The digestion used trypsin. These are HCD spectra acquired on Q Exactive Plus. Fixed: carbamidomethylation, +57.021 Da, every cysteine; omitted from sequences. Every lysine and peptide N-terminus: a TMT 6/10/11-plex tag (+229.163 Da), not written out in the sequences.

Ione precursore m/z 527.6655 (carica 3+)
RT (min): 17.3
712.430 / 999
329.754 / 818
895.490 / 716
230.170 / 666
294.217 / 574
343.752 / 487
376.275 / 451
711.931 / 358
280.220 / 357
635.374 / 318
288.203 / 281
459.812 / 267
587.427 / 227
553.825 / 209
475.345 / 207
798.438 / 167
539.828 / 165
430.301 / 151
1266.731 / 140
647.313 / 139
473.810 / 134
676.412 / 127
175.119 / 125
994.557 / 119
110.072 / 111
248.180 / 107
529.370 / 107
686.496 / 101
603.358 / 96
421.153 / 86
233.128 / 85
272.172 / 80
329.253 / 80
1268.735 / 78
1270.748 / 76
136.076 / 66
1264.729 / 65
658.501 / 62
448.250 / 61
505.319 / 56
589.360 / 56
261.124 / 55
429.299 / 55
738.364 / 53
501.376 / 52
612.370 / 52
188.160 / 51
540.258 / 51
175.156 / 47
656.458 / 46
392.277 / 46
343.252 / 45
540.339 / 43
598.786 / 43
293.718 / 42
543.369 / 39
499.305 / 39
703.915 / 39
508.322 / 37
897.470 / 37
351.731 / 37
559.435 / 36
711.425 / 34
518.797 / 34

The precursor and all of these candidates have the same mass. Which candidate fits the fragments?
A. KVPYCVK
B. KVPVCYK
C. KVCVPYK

It's A: KVPYCVK. Matched b and y ions: 15 for A, 11 for B and 9 for C.

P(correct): 99%
Ions assigned:
  136.076 imm Y
  230.170 whole tag
  294.217 b1²⁺
  343.752 b2²⁺
  376.275 y1
  392.277 b3²⁺
  421.153 int. PYC
  448.250 y5²⁺
  473.810 b4²⁺
  475.345 y2
  553.825 b5²⁺
  559.435 a1
  587.427 b1
  603.358 b6²⁺
  635.374 y3
  658.501 a2
  686.496 b2
  798.438 y4
  895.490 y5
  994.557 y6